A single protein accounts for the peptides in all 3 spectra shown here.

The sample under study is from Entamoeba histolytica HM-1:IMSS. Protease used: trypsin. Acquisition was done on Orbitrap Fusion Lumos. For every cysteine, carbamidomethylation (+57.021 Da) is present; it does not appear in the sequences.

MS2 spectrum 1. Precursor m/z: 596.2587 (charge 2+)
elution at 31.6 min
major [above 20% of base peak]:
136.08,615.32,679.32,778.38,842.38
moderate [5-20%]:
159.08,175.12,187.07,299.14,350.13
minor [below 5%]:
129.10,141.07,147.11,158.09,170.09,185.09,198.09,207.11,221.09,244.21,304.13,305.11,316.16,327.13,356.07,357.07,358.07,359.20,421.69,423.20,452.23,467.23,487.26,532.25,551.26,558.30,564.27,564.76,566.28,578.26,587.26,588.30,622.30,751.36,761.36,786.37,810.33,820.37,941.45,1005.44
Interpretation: DAYYGAQTM[+15.9949]R
Conf.: very strong, 99%
Competing matches: none in contention
Peak labels:
136.08  imm. Y
679.32  y6
615.32  y6-CH4SO
778.38  y7-CH4SO
842.38  y7
350.13  b3
299.14  YY-CO internal
187.07  b2
159.08  a2
175.12  y1
622.30  y5
551.26  y4
941.45  y8-CH4SO
423.20  y3
558.30  y5-CH4SO
487.26  y4-CH4SO
421.69  y7++
221.09  YG internal
359.20  y3-CH4SO
1005.44  y8
327.13  YY internal
158.09  y1-NH3

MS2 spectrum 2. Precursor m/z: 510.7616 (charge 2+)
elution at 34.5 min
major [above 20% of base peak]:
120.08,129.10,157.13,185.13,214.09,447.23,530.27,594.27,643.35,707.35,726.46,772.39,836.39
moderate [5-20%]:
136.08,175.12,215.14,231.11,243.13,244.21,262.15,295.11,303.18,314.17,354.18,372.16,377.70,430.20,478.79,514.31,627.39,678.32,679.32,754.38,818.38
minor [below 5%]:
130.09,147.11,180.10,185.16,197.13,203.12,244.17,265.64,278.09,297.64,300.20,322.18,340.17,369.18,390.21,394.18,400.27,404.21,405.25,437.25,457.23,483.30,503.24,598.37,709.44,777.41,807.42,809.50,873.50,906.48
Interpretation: ALELM[+15.9949]GQSR
Conf.: very strong, 99%
Competing matches: none in contention
Peak labels:
157.13  a2
185.13  b2
836.39  y7
447.23  y4
772.39  y7-CH4SO
707.35  y6
594.27  y5
643.35  y6-CH4SO
530.27  y5-CH4SO
314.17  b3
215.14  LE-CO internal
175.12  y1
262.15  y2
243.13  LE internal
354.18  y6++
818.38  y7-H2O
430.20  y4-NH3
265.64  y5-CH4SO++
297.64  y5++
390.21  y3
322.18  y6-CH4SO++
Further peaks fit a co-eluting peptide: FM[+15.9949]VINRPK [z=2] - y1 147.11, y2 244.17, b2 295.11, b3 394.18, y3 400.27, y4 514.31, y5 627.39, y6 726.46, b6 777.41, y7 873.50

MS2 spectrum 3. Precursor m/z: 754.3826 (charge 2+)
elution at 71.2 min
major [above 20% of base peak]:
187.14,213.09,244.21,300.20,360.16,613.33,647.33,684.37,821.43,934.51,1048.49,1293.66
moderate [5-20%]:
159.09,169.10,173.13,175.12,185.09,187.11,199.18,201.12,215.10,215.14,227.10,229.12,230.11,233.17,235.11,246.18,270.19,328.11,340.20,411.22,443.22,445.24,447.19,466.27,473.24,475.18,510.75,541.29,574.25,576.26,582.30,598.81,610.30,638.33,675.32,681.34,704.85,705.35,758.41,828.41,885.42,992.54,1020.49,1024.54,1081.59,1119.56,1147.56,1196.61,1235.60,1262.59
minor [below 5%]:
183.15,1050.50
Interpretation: VDPDFIHAFGYVK
Conf.: very strong, 99%
Competing matches: none in contention
Peak labels:
647.33  y11++
821.43  y7
213.09  DP internal
360.16  PDF internal
684.37  y6
934.51  y8
1293.66  y11
613.33  y5
246.18  y2
187.11  a2
1081.59  y9
185.09  DP-CO internal
1196.61  y10
215.10  b2
466.27  y4
328.11  DPD internal
598.81  y10++
411.22  y7++
541.29  y9++
681.34  b12++
610.30  PDFIH internal
574.25  b5
705.35  y12++ isotope
475.18  DPDF internal
473.24  PDFI internal
704.85  y12++
1262.59  b11
638.33  y11-H2O++

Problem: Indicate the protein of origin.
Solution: fumarate hydratase (EHI_150390, C4M220).

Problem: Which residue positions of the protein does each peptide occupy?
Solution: DAYYGAQTMR (18-27), VDPDFIHAFGYVK (39-51), ALELMGQSR (113-121).

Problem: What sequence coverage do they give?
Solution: The coverage comes to 32 of 472 residues, or 7%.